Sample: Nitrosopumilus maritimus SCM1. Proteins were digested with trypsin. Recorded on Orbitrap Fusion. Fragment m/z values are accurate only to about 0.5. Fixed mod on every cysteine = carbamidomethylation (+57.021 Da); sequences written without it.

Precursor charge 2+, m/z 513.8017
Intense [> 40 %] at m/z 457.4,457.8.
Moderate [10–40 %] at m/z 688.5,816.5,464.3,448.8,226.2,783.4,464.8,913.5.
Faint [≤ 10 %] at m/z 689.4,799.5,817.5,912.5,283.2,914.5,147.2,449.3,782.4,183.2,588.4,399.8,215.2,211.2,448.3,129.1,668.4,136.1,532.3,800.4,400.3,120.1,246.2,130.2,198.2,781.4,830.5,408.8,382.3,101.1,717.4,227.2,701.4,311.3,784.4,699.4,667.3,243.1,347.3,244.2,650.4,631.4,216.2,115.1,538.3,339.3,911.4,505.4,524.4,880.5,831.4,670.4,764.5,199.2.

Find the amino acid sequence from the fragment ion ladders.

Precursor: m/z 513.8017; charge: 2+; neutral mass: 1025.589 Da.

y series (read from the C-terminus; start 19.018, water plus a proton):
y1 147.2: +128.2 = K/Q
y2 246.2: +99.0 = V
y3 347.3: +101.1 = T
y5 532.3: +185.0 = a gap that could be A + N, or G + K/Q
y6 631.4: +99.1 = V
y7 688.5: +57.1 = G
y8 816.5: +128.0 = K/Q
y9 913.5: +97.0 = P
Remainder from the last y ion to MH+: 113.1 = L/I

We read the b series from the N-terminus, starting from a proton (1.007):
b2 211.2: +210.2 = a gap that could be L/I + P
b3 339.3: +128.1 = K/Q
b ion 781.4: +442.1 = an unresolved gap
b ion 880.5: +99.1 = V
Beyond the last b ion, up to the whole peptide (MH+, less water): 128.1 = K/Q

That gives LP(K/Q)GV<185.0>TV(K/Q); these steps do not settle the rest. Read L as L or I.

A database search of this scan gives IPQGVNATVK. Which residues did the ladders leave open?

- NA: calculated 185.080, observed 185.0
Peptide mass: 1025.587 Da (calculated).

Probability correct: 0.99
Peak assignments: y1-H2O 129.1, y1 147.2, a2 183.2, b2 211.2, y2 246.2, a3 311.3, b3 339.3, y3 347.3, y8^2 408.8, y9^2 457.4, y5 532.3, y6 631.4, y7-H2O 670.4, y7 688.5, y7 isotope 689.4, b8-NH3 764.5, b8 781.4, y8-NH3 799.5, y8-NH3 isotope 800.4, y8 816.5, y8 isotope 817.5, b9 880.5, y9 913.5, y9 isotope 914.5